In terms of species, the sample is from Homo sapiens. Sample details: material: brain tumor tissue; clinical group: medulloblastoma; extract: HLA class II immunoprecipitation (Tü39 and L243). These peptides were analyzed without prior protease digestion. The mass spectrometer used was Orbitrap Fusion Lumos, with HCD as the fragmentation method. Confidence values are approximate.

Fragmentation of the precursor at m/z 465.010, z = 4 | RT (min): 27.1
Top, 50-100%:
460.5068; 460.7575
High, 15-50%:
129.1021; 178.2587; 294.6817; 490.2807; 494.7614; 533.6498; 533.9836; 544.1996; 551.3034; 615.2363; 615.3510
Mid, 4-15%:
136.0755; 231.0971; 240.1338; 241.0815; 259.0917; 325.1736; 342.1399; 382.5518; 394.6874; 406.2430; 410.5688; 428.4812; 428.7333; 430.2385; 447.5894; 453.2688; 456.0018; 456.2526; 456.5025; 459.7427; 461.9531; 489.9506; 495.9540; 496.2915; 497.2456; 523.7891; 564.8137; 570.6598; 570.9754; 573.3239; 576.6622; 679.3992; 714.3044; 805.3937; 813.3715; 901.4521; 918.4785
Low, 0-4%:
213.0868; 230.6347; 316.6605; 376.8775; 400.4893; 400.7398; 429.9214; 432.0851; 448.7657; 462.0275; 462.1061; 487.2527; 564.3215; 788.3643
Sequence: EEIQKKLEAAEERRK [very strong]
Theoretical neutral mass: 1856.0116 Da | Matched intensity: 54% | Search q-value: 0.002 | Observed mass: 1856.011 Da
Assignments:
129.1021: y1-H2O
231.0971: a2
241.0815: b2-H2O
259.0917: b2
294.6817: y4++
400.4893: y13++++
400.7398: y13++++ isotope
410.5688: y10+++
430.2385: y7++
453.2688: y11+++
460.5068: precursor-H2O++++
460.7575: precursor-NH3++++
494.7614: y8++
495.9540: y12+++
496.2915: y12+++ isotope
533.6498: y13+++
533.9836: y13+++ isotope
551.3034: y9++
570.9754: b14+++
576.6622: y14+++
615.3510: y10++
679.3992: y11++
Likely co-fragmented peptide: KRDNYQIKVVASDHGE, charge 4, m/z 465.49; its peaks: y3 342.1399, y5 544.1996, y6 615.2363, y7 714.3044, b6 805.3937, y8 813.3715, b7 918.4785